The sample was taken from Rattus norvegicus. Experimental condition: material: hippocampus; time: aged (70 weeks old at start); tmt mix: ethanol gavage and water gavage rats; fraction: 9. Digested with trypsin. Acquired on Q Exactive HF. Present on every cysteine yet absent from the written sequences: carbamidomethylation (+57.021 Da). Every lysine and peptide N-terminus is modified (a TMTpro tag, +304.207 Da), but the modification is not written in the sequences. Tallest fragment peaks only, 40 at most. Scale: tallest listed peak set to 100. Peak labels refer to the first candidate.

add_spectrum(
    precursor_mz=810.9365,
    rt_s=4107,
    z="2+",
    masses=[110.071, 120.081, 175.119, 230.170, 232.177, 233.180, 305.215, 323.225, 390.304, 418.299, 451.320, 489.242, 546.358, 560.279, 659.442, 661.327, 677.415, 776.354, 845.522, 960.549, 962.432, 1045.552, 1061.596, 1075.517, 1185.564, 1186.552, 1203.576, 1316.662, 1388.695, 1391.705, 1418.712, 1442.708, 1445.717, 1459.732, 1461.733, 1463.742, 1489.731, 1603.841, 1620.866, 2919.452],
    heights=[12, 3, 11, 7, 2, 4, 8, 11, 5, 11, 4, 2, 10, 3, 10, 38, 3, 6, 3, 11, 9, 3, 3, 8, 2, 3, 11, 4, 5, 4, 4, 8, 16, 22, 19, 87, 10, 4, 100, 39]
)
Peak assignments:
175.119  y1
489.242  y4
560.279  y5
661.327  y6
776.354  y7
962.432  y8
1075.517  y9
1203.576  y10
418.299  b1
546.358  b2
659.442  b3
845.522  b4
960.549  b5
1061.596  b6
1185.564  y10-H2O
1186.552  y10-NH3
390.304  a1
1620.866  precursor
305.215  tag ion
First choice: LQIWDTAGQER
Confidence in the match: 45%
Other contenders: LQLWDTAGQER (prob. 45%); IQIWDTAGQER (prob. 5%); IQLWDTAGQER (prob. 5%)
The I/L forms fit the peaks equally well.
Precursor neutral mass: 1619.858 Da